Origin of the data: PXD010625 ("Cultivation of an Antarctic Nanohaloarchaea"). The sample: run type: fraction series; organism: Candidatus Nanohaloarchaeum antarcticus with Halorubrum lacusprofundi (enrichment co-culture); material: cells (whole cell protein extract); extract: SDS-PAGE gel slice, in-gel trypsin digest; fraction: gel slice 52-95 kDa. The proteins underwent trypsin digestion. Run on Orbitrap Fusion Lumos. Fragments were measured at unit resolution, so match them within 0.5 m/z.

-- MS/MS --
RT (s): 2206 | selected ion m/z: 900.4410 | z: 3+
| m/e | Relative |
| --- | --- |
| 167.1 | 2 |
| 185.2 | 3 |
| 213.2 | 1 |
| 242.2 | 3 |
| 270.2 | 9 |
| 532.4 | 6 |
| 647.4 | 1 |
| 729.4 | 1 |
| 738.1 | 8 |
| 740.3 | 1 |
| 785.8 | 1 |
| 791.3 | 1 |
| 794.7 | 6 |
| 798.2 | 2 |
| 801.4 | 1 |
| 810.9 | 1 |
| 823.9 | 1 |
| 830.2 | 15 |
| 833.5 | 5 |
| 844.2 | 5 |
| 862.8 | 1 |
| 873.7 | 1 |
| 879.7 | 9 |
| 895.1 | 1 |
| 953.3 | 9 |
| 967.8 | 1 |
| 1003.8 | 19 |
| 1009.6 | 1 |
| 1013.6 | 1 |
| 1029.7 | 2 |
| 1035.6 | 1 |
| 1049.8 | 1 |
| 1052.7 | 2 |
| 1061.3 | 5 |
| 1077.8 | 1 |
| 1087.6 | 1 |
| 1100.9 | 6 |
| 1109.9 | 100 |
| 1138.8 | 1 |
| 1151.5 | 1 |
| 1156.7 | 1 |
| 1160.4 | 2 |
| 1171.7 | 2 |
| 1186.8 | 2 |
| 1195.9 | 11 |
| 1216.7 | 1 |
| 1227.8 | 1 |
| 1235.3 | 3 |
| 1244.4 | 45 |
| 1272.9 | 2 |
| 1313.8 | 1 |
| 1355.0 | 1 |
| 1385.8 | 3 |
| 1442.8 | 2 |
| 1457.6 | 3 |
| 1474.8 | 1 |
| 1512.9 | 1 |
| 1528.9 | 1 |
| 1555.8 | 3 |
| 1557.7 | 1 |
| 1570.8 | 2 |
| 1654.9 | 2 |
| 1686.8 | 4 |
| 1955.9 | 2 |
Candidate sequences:
#1 LVPD[Carbamidomethyl]PDTFAVLPWRSDGEDGSAAAR - leaning, 80%
#2 [Carbamidomethyl]-LVPDPDTFAVLPWRSDGEDGSAAAR - doubtful, 5%
The fragments leave the site open.
Annotation (first sequence): 185.2 a2+, 532.4 y6+, 738.1 y14++, 794.7 y15++, 830.2 y23+++, 833.5 y9+, 844.2 y16++, 879.7 y17++, 953.3 y18++, 1003.8 y19++, 1061.3 y20++, 1100.9 y21-H2O++, 1109.9 y21++, 1186.8 y22-H2O++, 1195.9 y22++, 1235.3 y23-H2O++, 1244.4 y23++, 1457.6 y14-NH3+, 1474.8 y14+, 1686.8 y16+